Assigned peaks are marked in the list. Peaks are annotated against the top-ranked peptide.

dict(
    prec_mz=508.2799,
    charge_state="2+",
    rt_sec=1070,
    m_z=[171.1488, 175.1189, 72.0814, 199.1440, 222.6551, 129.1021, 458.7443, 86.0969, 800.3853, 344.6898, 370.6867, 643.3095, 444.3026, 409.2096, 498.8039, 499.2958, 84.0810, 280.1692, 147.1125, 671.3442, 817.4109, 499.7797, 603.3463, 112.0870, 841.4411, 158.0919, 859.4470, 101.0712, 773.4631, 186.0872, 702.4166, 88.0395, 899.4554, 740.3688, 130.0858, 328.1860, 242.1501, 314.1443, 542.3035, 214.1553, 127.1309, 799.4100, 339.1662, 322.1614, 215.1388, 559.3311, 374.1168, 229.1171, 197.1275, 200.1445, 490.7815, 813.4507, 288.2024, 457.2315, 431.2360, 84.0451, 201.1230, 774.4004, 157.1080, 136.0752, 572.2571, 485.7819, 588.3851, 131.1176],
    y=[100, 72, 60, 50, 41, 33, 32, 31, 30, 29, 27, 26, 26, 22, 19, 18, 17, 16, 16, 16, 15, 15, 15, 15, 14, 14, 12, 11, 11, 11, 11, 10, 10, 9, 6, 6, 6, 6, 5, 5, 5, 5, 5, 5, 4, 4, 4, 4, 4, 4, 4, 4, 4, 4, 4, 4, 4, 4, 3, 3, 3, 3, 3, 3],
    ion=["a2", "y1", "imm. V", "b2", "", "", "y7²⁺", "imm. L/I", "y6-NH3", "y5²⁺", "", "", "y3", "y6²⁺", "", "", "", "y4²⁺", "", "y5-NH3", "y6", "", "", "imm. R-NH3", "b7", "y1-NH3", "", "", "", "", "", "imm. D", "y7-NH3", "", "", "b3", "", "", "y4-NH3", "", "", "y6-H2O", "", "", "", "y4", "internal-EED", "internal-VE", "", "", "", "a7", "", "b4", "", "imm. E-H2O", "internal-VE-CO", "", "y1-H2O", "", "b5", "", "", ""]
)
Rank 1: VVEEDLRR
Match confidence: secure, 99%
PTMs: none
Chemical formula: C42H74N14O15
Theoretical neutral mass: 1014.5458 Da
Precursor mass error: -0.6 ppm
Bond coverage: 6 of 7
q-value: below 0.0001
Protein: T-complex protein 1 subunit eta (A0A7M6UCQ1)
Measured neutral mass: 1014.545 Da
Stretches of unproven order: L6-R7

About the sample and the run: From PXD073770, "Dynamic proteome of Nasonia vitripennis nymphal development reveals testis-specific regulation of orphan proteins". The sample derives from Nasonia vitripennis. Protease used: trypsin. MS instrument: Q Exactive HF.